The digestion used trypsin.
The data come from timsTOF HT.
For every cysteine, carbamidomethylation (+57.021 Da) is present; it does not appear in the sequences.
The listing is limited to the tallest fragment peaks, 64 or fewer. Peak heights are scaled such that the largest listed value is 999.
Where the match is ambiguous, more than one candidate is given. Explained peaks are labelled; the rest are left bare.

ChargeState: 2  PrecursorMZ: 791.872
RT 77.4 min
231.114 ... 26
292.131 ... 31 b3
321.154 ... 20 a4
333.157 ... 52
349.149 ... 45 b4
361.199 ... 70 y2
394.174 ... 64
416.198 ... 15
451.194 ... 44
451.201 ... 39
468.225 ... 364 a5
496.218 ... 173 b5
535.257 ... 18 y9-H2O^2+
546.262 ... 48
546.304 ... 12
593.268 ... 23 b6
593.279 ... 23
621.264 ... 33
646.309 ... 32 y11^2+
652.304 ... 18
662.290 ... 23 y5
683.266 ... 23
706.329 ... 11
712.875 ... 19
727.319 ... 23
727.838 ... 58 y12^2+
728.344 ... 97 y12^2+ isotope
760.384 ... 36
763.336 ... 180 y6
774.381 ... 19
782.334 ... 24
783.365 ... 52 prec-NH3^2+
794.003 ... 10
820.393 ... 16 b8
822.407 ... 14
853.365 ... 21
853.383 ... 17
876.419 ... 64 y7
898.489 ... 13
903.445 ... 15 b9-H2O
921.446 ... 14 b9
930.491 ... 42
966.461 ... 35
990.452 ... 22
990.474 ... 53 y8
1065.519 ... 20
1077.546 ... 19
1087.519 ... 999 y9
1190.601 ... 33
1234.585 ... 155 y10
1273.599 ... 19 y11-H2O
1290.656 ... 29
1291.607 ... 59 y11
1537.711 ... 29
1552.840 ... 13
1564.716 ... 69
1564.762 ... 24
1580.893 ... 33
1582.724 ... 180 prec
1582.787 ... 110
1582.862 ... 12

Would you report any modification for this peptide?
No, there is none to report.

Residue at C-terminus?
R = arginine.

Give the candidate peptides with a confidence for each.
GAYGFPNLTDADWR 99%